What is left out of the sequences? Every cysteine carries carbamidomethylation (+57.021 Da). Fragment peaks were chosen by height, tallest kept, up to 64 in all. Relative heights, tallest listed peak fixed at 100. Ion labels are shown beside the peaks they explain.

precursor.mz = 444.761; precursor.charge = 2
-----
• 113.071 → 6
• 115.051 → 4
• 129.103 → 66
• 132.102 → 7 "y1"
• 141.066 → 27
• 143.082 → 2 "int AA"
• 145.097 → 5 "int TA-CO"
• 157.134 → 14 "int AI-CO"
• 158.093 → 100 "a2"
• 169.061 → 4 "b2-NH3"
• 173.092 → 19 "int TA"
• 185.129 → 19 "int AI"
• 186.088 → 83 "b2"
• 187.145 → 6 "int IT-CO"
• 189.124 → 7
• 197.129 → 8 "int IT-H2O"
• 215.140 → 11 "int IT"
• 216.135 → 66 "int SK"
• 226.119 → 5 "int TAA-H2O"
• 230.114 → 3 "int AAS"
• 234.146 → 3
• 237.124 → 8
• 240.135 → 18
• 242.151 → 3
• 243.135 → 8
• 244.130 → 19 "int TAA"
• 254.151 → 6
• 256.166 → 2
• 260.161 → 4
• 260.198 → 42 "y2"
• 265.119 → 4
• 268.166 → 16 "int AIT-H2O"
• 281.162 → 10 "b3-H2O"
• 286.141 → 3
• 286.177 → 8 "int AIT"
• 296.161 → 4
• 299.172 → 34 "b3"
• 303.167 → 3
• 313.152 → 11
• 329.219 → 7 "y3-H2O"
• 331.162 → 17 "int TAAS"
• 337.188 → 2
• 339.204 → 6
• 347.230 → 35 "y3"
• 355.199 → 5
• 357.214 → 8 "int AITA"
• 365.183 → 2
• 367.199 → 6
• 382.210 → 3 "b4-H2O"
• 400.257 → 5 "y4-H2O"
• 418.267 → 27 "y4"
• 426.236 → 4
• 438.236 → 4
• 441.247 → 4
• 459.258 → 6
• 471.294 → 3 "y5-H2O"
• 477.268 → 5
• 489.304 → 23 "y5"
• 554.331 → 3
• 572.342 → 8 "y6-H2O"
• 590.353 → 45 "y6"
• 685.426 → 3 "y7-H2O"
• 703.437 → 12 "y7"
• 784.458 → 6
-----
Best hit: NAITAASKL (very high)
Formula: C38H69N11O13; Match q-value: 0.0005; Protein: Probable electron transfer flavoprotein subunit alpha, mitochondrial (F27D4.1, Q93615); Organism: Caenorhabditis elegans; Precursor neutral mass: 887.507 Da

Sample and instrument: Sample origin: Caenorhabditis elegans. Recorded for this sample: strain: syp-4::ha(ie29); gfp::cosa-1(meIs8); genotype: HA-tagged SYP-4, GFP-tagged COSA-1; material: meiotic nuclei from germline; time: young adult (48 hours after L1); medium: peptone-enriched nematode growth medium with E. coli OP50; treatment: bait: anti-HA antibody (SYP-4::HA); extract: anti-HA immunoprecipitation, in-gel digestion. Cleaved with chymotrypsin.